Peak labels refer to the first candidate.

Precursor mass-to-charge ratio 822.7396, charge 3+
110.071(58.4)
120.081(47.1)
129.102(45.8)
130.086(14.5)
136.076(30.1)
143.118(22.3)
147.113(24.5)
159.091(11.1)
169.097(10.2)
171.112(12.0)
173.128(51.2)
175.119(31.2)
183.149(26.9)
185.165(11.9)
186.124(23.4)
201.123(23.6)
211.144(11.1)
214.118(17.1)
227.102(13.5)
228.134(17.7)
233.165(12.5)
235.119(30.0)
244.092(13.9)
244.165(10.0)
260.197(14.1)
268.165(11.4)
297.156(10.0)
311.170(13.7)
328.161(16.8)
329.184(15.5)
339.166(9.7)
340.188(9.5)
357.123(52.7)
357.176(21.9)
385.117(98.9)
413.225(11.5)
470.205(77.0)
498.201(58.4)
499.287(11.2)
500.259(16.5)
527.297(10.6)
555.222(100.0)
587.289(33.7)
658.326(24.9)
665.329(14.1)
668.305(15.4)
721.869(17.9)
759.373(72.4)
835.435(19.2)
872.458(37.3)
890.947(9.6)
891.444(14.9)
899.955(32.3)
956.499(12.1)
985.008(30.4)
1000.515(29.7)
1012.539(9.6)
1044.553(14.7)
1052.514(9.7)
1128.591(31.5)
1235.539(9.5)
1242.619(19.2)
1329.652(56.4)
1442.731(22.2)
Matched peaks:
y1 175.119
y3 413.225
y4 500.259
y5 587.289
y6 658.326
y7 759.373
y8 872.458
y9 1000.515
y11 1242.619
y12 1329.652
y12++ 665.329
y13 1442.731
y13++ 721.869
y16++ 835.435
y17++ 899.955
y18++ 956.499
y19++ 985.008
b4 385.117
b5 498.201
b6 555.222
b7 668.305
y17-H2O++ 890.947
y17-NH3++ 891.444
a4 357.123
a5 470.205
internal-LG-CO 143.118
internal-LG 171.112
internal-IS-CO 173.128
internal-PL-CO 183.149
internal-IS 201.123
internal-PL 211.144
internal-GGI 228.134
internal-EGG 244.092
internal-GPL 268.165
internal-GIEG 357.176
immonium H 110.071
Peptide candidates:
1. C[Pyro-carbamidomethyl]SGPLGIEGGIISNQQITASSTHR	70%

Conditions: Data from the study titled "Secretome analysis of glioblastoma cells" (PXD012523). Material from Homo sapiens was analysed. Experimental condition: strain: LN308 glioblastoma cell line; material: conditioned medium (secretome); medium: serum-free DMEM; extract: ethanol-precipitated proteins, tryptic digest. Protease for the digest: trypsin. Spectra were recorded on Q Exactive using HCD fragmentation.